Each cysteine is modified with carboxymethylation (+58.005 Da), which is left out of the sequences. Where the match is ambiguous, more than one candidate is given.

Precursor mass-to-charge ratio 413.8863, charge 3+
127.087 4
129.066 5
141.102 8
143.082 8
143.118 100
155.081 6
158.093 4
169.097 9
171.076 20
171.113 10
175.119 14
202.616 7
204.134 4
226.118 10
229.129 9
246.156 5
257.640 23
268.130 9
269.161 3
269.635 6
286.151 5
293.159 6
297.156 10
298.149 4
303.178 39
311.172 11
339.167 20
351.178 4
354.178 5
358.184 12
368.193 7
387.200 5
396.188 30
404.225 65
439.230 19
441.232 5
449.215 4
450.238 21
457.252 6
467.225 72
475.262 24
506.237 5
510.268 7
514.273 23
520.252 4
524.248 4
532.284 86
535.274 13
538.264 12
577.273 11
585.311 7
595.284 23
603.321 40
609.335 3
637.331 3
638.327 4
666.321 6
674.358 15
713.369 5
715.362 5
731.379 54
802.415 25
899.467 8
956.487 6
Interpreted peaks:
y1	175.12
y2	246.16
y3	303.18
y4	404.23
y4++	202.62
y5	475.26
y6	532.28
y7	603.32
y8	674.36
y9	731.38
y10	802.42
y11	899.47
y11++	450.24
y12	956.49
y13++	535.27
b2	171.11
b8	637.33
y1-NH3	158.09
y2-NH3	229.13
y3-NH3	286.15
y4-NH3	387.20
y5-H2O	457.25
y6-H2O	514.27
y6-H2O++	257.64
y7-H2O	585.31
y7-H2O++	293.16
y9-H2O	713.37
y11-H2O++	441.23
a2	143.12
a8	609.34
GP-CO internal	127.09
AG internal	129.07
PA-CO internal	141.10
AA internal	143.08
GP internal	155.08
PA internal	169.10
P[+15.9949]G internal	171.08
GPA internal	226.12
P[+15.9949]GP internal	268.13
PAGA internal	297.16
P[+15.9949]GPA internal	339.17
PAGAA internal	368.19
P[+15.9949]GPAG internal	396.19
P[+15.9949]GPAGA internal	467.23
Suggested sequence: GIP[+15.9949]GPAGAAGATGAR
Probability: 0.90
Molecular formula: C51H86N18O18
Precursor error: +0.3 ppm
Explained intensity: 85%
Taxon: Sus scrofa
Order not shown by the fragments: G1-I2

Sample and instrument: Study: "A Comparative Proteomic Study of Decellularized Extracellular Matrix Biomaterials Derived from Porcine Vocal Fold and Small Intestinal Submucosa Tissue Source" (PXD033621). The sample material stems from Sus scrofa. Sample conditions: material: small intestinal submucosa; treatment: decellularized (commercial). The proteins had been digested by trypsin. Instrument = Orbitrap Fusion.